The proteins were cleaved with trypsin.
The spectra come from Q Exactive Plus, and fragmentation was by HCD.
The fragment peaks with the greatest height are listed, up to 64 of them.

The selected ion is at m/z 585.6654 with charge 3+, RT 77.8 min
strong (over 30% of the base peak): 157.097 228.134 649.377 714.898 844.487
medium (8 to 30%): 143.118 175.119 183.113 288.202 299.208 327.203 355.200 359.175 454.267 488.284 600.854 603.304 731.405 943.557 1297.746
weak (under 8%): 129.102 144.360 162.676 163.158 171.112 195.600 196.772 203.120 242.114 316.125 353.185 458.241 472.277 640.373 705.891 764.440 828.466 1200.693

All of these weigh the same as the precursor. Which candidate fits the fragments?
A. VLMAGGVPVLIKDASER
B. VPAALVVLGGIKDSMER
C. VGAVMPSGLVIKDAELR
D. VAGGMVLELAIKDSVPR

Select C (VGAVMPSGLVIKDAELR). b and y ions that find a matching peak: 3 for A, 2 for B, 19 for C and 5 for D.

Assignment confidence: confident
Ions assigned: y1 175.119 | y2 288.202 | y4 488.284 | y5 603.304 | y6 731.405 | y7 844.487 | y8 943.557 | y8++ 472.277 | y11 1200.693 | y11++ 600.854 | y12 1297.746 | y12++ 649.377 | y13++ 714.898 | y14++ 764.440 | y16++ 828.466 | b2 157.097 | b3 228.134 | b4 327.203 | b5 458.241 | y12-H2O++ 640.373 | y13-H2O++ 705.891 | a2 129.102 | a4 299.208 | int(AV-CO) 143.118 | int(AV) 171.112 | int(PSG) 242.114 | int(PSGL) 355.200 | int(GAVM) 359.175 | int(PSGLV) 454.267